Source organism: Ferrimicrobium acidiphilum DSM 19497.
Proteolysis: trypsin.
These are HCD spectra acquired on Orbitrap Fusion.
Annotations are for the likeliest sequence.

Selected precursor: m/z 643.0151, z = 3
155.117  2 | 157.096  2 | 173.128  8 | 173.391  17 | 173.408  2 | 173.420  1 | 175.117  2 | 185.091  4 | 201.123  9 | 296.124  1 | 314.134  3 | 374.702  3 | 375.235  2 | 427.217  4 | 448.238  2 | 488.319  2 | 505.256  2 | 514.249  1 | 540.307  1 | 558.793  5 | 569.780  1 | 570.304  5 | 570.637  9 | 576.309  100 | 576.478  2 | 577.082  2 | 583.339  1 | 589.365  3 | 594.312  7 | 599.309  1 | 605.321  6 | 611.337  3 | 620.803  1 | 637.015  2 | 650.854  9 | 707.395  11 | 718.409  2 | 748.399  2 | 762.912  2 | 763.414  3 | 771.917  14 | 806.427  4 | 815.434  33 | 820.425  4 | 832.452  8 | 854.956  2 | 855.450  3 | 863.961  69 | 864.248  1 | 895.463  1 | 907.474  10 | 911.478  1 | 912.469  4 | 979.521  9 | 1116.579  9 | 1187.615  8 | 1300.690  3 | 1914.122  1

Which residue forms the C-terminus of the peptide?
It is arginine (R).

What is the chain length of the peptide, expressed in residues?
The peptide is 17 residues long.

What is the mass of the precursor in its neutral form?
By the relation M = (m/z − 1.00728) × 3, M is 1926.023 Da.

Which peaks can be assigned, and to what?
175.117 is y1 +R; 375.235 is y3 +SL; 488.319 is y4 +I; 589.365 is y5 +T; 718.409 is y6 +E; 832.452 is y7 +N; 979.521 is y8 +F; 1116.579 is y9 +H; 558.793 is y9^2; 1187.615 is y10 +A; 594.312 is y10^2; 1300.690 is y11 +I; 650.854 is y11^2; 707.395 is y12^2 +L; 771.917 is y13^2 +E; 815.434 is y14^2 +S; 863.961 is y15^2 +P; 576.309 is y15^3; 907.474 is y16^2 +S; 201.123 is b2 +LS; 514.249 is b5 +PSE; 605.321 is b11^2; 820.425 is b15^2; 762.912 is y13-H2O^2; 806.427 is y14-H2O^2; 854.956 is y15-H2O^2; 855.450 is y15-NH3^2; 173.128 is a2; 637.015 is p-H2O^3; 157.096 is SP-CO internal; 185.091 is SP internal; 296.124 is PSE-H2O internal; 314.134 is PSE internal; 427.217 is PSEL internal; 540.307 is PSELI internal; 611.337 is PSELIA internal; 763.414 is y13-H2O^2+i

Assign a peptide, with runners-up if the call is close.
* LSPSELIAHFNETISLR | 99%